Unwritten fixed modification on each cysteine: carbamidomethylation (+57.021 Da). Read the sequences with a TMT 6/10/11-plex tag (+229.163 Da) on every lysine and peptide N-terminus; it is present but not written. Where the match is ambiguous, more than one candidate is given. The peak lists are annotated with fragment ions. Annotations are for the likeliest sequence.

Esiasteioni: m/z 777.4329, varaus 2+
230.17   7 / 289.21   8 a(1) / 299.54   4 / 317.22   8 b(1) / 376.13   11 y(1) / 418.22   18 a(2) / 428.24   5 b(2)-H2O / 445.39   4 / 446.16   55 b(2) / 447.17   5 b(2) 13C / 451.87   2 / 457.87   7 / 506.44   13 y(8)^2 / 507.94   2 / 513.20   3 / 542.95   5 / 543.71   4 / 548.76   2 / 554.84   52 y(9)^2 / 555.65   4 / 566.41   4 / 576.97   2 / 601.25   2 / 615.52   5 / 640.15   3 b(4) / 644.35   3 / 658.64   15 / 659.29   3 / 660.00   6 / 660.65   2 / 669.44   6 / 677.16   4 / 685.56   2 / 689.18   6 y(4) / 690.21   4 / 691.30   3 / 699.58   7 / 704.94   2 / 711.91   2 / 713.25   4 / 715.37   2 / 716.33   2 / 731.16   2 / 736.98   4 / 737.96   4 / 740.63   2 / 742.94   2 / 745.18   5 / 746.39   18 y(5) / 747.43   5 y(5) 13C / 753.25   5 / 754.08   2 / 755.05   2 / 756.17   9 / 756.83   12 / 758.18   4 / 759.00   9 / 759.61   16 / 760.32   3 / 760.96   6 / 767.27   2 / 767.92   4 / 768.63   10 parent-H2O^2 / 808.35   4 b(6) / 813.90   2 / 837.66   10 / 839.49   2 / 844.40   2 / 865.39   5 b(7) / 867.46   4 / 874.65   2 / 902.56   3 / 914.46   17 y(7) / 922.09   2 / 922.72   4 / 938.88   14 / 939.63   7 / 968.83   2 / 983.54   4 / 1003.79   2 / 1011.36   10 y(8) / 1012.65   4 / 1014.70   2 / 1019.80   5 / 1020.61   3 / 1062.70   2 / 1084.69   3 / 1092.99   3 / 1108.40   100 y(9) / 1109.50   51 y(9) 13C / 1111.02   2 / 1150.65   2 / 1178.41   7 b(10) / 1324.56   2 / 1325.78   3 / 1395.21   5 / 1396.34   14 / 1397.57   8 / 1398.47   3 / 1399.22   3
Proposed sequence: SEPPPAGPSEK - 99%
Molecular formula: C63[13C]8H114N14[15N]2O22
Precursor mass error: +0.6 ppm
Intensity explained: 54%
Bond coverage: 7 of 10
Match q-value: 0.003
Protein match: SH3 and multiple ankyrin repeat domains protein 1 (Shank1, D3YZU1)
Position in protein: 1147-1157
Neutral mass: 1552.851 Da
Order not shown by the fragments: P5-A6, P8-E10

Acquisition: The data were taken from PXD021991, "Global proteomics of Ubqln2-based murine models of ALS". The study covers Homo sapiens and Mus musculus. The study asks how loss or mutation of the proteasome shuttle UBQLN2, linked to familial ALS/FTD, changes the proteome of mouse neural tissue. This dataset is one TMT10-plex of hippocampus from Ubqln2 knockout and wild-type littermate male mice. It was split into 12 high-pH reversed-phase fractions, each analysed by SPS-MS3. Sample conditions: material: hippocampus; tmt channels: Ubqln2 knockout and wild type littermates mixed; method: TMT10-plex SPS-MS3, Orbitrap Fusion; fraction: 8. Digestion protease: trypsin. Fragmentation was carried out by CID. Fragment m/z values are accurate only to about 0.5.